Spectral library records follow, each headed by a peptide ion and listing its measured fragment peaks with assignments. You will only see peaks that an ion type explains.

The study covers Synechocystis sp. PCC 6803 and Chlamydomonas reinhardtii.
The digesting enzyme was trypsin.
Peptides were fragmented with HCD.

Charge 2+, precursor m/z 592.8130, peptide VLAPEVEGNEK
```
• (129.10 12) [y1-H2O]
• (185.16 69) [a2]
• (213.16 100) [b2]
• (227.10 24) [internal-PE]
• (284.20 10) [b3]
• (301.11 9) [internal-EGN]
• (447.22 14) [y4]
• (451.22 66) [y8 2+]
• (576.26 27) [y5]
• (675.33 35) [y6]
• (804.38 18) [y7]
• (901.42 99) [y8]
• (972.46 41) [y9]
```
Confidence in the match: 0.99

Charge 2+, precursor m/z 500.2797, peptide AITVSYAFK
```
• (120.08 6) [F immonium]
• (129.10 7) [y1-H2O]
• (136.08 7) [Y immonium]
• (147.11 6) [y1]
• (157.13 100) [a2]
• (173.13 21) [internal-TV-CO]
• (185.13 23) [b2]
• (201.12 6) [internal-TV]
• (268.17 5) [b3-H2O]
• (294.18 17) [y2]
• (322.14 11) [internal-SYA]
• (350.17 5) [internal-VSY]
• (365.22 11) [y3]
• (528.28 11) [y4]
• (615.31 33) [y5]
• (714.38 11) [y6]
• (815.43 57) [y7]
```
Confidence in the match: 0.99

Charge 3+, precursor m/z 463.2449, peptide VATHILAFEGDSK
```
• (120.08 100) [F immonium]
• (129.10 50) [y1-H2O]
• (143.12 32) [a2]
• (147.11 38) [y1]
• (234.14 91) [y2]
• (406.19 33) [y4]
• (409.22 35) [b4]
• (522.30 38) [b5]
• (535.23 36) [y5]
• (558.78 28) [y10 2+]
• (753.34 38) [y7]
• (866.42 28) [y8]
• (979.51 31) [y9]
```
Confidence in the match: 0.99

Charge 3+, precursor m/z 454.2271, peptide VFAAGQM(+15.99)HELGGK
```
• (120.08 100) [F immonium]
• (129.10 15) [y1-H2O]
• (143.08 13) [internal-AA]
• (147.11 14) [y1]
• (204.13 10) [y2]
• (219.15 56) [a2]
• (247.14 16) [b2]
• (261.16 25) [y3]
• (374.24 13) [y4]
• (486.73 15) [y9 2+]
• (522.25 28) [y10 2+]
• (525.77 17) [y11-CH4SO 2+]
• (557.77 26) [y11 2+]
• (640.34 10) [y6]
• (723.38 9) [y7-CH4SO]
• (787.37 9) [y7]
• (908.45 18) [y9-CH4SO]
• (972.46 10) [y9]
```
Confidence in the match: 0.99